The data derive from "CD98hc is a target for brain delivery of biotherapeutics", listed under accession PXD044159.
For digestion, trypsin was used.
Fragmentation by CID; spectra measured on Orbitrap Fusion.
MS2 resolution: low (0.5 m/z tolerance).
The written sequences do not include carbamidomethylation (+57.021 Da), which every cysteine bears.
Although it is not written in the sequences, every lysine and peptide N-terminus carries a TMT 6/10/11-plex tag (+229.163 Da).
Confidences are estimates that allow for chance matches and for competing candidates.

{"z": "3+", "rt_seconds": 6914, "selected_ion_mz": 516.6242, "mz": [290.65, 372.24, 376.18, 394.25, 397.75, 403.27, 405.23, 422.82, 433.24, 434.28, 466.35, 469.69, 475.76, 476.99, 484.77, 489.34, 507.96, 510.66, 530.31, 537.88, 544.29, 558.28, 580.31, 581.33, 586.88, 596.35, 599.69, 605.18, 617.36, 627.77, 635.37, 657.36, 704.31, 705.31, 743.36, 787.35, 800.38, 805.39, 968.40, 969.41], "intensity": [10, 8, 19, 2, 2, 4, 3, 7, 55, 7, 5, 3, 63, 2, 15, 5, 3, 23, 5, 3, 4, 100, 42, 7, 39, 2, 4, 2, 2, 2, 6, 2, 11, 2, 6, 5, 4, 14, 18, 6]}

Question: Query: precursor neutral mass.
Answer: A neutral mass of 1546.851 Da follows from (m/z − 1.00728) × 3.

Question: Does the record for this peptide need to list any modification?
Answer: Yes. Modification list: oxidation on M1.

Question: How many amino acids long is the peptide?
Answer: A total of 9 residues.

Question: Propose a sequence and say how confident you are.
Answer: M(ox)DLVTYFGK
Match confidence: almost certain, 99%

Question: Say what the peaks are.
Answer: y3^2 290.65 | y4^2 372.24 | y1 376.18 | b5-H2O^2 394.25 | b5^2 403.27 | y5^2 422.82 | y2 433.24 | y2 M+1 434.28 | b6-H2O^2 475.76 | b6^2 484.77 | p-H2O^3 510.66 | b7^2 558.28 | y3 580.31 | y3 M+1 581.33 | b8^2 586.88 | b3 605.18 | b4 704.31 | b4 M+1 705.31 | y4 743.36 | b5-H2O 787.35 | b5 805.39 | b6 968.40 | b6 M+1 969.41

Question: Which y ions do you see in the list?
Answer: y1, y2, y3, y4 and y5.

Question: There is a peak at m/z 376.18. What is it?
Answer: The signal at m/z 376.18 is annotated y1: the last residue (K), charge 1+.

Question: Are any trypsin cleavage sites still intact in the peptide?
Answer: Zero missed sites.

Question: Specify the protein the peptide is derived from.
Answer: 2',3'-cyclic-nucleotide 3'-phosphodiesterase (CNP, P09543), residues 236 to 244.